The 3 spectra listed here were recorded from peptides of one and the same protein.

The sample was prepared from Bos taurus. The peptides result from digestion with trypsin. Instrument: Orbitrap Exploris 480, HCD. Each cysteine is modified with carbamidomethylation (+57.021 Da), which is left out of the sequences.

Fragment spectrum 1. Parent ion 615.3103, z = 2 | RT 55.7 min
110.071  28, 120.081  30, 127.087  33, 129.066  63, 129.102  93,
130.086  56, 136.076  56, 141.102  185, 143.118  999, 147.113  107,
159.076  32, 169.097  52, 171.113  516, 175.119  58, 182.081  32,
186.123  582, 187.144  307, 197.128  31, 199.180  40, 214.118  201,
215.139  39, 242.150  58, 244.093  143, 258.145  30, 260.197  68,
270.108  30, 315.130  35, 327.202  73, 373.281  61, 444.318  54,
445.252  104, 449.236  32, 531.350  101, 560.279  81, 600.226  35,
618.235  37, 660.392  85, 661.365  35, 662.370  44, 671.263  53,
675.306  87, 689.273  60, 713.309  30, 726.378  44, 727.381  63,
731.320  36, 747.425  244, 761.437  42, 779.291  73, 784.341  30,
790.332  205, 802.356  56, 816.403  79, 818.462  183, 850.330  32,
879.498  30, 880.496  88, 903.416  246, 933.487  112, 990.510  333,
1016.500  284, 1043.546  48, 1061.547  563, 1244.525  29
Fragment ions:
- 175.119: y1
- 186.123: a2
- 214.118: b2
- 327.202: b3
- 445.252: y4
- 560.279: y5
- 675.306: y6
- 790.332: y7
- 903.416: y8
- 1016.500: y9
Candidates, best first:
  NVLLDDDGNVR (near certain)

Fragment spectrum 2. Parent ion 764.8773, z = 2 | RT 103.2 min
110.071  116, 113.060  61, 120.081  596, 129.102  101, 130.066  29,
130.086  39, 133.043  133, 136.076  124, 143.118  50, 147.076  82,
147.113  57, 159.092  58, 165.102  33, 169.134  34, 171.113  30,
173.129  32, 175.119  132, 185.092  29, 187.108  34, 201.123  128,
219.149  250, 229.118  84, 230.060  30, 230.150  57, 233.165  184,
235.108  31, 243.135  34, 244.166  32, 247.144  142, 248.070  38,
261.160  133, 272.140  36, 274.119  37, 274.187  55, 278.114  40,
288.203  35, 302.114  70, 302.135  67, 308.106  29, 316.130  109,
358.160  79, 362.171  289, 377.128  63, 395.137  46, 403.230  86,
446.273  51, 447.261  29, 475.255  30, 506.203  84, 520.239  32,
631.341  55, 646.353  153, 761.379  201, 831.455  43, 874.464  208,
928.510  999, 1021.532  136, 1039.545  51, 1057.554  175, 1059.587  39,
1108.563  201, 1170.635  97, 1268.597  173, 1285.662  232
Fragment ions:
- 120.081: F immonium
- 133.043: C(cam) immonium
- 175.119: y1
- 233.165: a2
- 261.160: b2
- 302.135: int(AET)
- 377.128: int(FCS-H2O)
- 395.137: int(FCS)
- 446.273: y4
- 646.353: y6
- 761.379: y7
- 874.464: y8
- 1021.532: y9
- 1108.563: y10
- 1268.597: y11
Candidates, best first:
  LFCSFLDAETVAR (near certain)

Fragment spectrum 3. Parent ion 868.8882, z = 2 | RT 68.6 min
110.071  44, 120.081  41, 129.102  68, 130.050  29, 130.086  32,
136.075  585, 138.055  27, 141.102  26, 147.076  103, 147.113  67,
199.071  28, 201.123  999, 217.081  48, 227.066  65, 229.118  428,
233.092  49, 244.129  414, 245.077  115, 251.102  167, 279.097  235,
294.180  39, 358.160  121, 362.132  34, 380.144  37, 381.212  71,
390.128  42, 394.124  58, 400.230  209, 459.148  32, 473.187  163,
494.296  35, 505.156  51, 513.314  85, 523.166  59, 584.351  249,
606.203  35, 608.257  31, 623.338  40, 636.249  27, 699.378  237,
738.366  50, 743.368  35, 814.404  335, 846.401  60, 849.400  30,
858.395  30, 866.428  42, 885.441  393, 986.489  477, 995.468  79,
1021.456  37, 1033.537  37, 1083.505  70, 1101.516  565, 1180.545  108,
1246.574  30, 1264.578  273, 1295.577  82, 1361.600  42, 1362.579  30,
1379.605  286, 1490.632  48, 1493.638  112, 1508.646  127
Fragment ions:
- 130.050: y1-NH3
- 136.075: Y immonium
- 147.076: y1
- 199.071: int(DT-H2O)
- 201.123: a2
- 217.081: int(DT)
- 227.066: int(ED-H2O)
- 229.118: b2
- 244.129: y2
- 245.077: int(ED)
- 251.102: int(DY-CO)
- 279.097: int(DY)
- 358.160: b3
- 362.132: int(YDT-H2O)
- 380.144: int(YDT)
- 394.124: int(DYD)
- 400.230: y3
- 473.187: b4
- 513.314: y4
- 523.166: int(EDYD)
- 584.351: y5
- 608.257: a5
- 636.249: b5
- 699.378: y6
- 814.404: y7
- 885.441: y8
- 986.489: y9
- 1083.505: y10-H2O
- 1101.516: y10
- 1246.574: y11-H2O
- 1264.578: y11
- 1361.600: y12-H2O
- 1362.579: y12-NH3
- 1379.605: y12
- 1490.632: y13-H2O
- 1493.638: b13
- 1508.646: y13
Candidates, best first:
  DIEDYDTADDALRPQ (near certain)

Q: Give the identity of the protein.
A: Rhodopsin kinase GRK1 (GRK1, P28327).

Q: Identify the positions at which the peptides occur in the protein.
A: DIEDYDTADDALRPQ (91-105), LFCSFLDAETVAR (121-133), NVLLDDDGNVR (319-329).

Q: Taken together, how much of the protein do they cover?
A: Of 561 residues, they cover 39 (7%).